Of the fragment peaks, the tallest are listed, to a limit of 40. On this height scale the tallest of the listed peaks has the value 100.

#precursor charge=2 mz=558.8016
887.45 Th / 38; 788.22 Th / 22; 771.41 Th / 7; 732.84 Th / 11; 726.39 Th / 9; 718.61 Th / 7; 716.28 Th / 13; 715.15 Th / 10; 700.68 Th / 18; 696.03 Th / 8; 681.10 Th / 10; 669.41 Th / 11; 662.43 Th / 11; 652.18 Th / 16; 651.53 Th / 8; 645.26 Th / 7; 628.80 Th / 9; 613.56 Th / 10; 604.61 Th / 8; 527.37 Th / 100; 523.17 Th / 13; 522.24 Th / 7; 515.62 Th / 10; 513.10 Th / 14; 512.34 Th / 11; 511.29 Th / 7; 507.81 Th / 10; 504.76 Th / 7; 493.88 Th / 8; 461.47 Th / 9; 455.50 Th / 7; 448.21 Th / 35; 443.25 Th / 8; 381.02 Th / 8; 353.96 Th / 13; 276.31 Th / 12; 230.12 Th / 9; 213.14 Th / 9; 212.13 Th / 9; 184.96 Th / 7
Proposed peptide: (cam)-ATVNLLGDEK, 0.55
Neutral mass: 1115.589 Da
Ions assigned: 448.21 is y4 | 887.45 is y8 | 230.12 is b2 | 443.25 is b4 | 669.41 is b6 | 726.39 is b7 | 771.41 is y7-NH3 | 212.13 is b2-H2O

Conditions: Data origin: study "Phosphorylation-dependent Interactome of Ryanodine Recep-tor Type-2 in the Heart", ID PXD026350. The sample under study is from Mus musculus. The sample: material: heart ventricle lysate. For digestion, trypsin was used. Instrument used: LTQ Orbitrap Discovery. Fragmentation used: CID. Fragment tolerance: 0.5 m/z.